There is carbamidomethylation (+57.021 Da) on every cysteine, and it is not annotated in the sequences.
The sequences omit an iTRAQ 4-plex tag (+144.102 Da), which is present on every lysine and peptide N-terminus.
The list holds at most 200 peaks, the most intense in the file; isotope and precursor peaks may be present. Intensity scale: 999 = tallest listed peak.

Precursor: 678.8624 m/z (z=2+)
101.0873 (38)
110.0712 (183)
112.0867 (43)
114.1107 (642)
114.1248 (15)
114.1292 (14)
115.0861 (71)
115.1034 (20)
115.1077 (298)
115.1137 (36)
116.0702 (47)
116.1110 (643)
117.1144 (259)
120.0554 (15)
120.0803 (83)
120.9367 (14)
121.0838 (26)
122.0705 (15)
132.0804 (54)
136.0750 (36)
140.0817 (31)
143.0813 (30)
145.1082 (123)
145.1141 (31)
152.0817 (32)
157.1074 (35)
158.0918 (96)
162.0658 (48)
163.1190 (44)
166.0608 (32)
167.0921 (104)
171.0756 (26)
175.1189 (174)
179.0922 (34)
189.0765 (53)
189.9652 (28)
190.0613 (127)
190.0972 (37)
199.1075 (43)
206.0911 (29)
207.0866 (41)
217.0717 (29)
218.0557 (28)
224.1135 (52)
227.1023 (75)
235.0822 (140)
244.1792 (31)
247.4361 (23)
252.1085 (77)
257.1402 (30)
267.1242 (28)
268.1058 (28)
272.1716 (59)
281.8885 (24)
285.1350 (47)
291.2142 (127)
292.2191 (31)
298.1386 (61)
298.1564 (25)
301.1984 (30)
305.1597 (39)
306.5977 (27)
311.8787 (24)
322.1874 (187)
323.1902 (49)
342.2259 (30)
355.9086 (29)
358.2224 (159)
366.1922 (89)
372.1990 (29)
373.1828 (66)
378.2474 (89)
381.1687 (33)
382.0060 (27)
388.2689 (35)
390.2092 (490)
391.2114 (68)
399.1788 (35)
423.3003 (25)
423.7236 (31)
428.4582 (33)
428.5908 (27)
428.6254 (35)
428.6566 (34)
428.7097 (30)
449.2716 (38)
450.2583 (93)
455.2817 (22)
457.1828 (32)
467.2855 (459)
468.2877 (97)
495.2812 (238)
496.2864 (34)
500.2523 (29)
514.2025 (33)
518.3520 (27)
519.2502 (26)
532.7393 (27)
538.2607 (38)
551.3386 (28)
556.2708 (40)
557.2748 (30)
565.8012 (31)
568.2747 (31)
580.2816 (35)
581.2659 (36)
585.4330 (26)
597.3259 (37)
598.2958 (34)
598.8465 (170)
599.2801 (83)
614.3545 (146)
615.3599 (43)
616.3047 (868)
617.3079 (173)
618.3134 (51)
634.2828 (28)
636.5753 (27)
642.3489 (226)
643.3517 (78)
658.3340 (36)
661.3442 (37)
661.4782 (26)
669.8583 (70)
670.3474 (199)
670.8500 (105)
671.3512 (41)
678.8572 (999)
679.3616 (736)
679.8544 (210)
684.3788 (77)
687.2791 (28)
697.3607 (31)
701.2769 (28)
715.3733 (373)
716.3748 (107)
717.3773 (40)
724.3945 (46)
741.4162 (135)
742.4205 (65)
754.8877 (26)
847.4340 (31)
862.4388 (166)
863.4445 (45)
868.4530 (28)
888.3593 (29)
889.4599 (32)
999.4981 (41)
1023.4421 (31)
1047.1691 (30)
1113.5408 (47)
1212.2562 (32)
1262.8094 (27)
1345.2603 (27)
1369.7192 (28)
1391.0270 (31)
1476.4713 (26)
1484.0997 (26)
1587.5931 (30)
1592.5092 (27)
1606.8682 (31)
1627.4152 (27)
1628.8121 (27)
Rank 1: VNHFVPEAGSR, 99%
PTMs: only the fixed ones
Formula: C57[13C]3H93N18[15N]O17
Theoretical neutral mass: 1355.7068 Da
Error: +2.6 ppm
Share of listed intensity explained: 69%
Backbone bonds with an ion: 8 of 10
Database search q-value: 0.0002
From protein: Collagen alpha-3(VI) chain (COL6A3, P12111)
Species: Homo sapiens
Order not fixed by the main ion series: A8-S10
Fragment annotation:
- 678.8572: precursor^2
- 616.3047: y6
- 679.3616: precursor^2 isotope
- 116.1110: reporter
- 114.1107: reporter
- 390.2092: y4
- 467.2855: a3
- 715.3733: y7
- 115.1077: reporter
- 117.1144: reporter
- 495.2812: b3
- 642.3489: b4
- 670.3474: precursor-NH3^2
- 110.0712: imm. H
- 175.1189: y1
- 617.3079: y6 isotope
- 862.4388: y8
- 358.2224: b2
- 614.3545: a4
- 741.4162: b5
- 145.1082: tag ion
- 716.3748: y7 isotope
- 670.8500: precursor-NH3^2 isotope
- 468.2877: a3 isotope
- 158.0918: y1-NH3
- 120.0803: imm. F
- 599.2801: y6-NH3
- 643.3517: b4 isotope
- 252.1085: internal-NH
- 227.1023: internal-PE
- 669.8583: precursor-H2O^2
- 391.2114: y4 isotope
- 373.1828: y4-NH3
- 742.4205: b5 isotope
- 298.1386: internal-PEA
- 224.1135: internal-NH-CO
- 618.3134: y6 2nd isotope
- 1113.5408: y10
- 285.1350: internal-HF
- 724.3945: b5-NH3
- 863.4445: y8 isotope
- 112.0867: imm. R-NH3
- 615.3599: a4 isotope
- 199.1075: internal-PE-CO
- 671.3512: precursor-NH3^2 2nd isotope
- 999.4981: y9
- 717.3773: y7 2nd isotope
- 115.1137: reporter
- 399.1788: internal-NHF
- 157.1074: y1-H2O
- 598.2958: y6-H2O
- 496.2864: b3 isotope
- 697.3607: y7-H2O
- 244.1792: b1
- 257.1402: internal-HF-CO
- 372.1990: y4-H2O
- 500.2523: y9^2
- 519.2502: y5
- 115.1034: reporter

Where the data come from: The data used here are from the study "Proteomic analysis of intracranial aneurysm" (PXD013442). Source organism: Homo sapiens. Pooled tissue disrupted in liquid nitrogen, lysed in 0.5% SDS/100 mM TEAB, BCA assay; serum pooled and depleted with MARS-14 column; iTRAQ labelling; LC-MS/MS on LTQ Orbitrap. Conditions of this sample: material: brain vessel tissue; groups in itraq mix: control and three intracranial aneurysm subgroups (pooled). Protease: trypsin. Acquired on LTQ Orbitrap with HCD.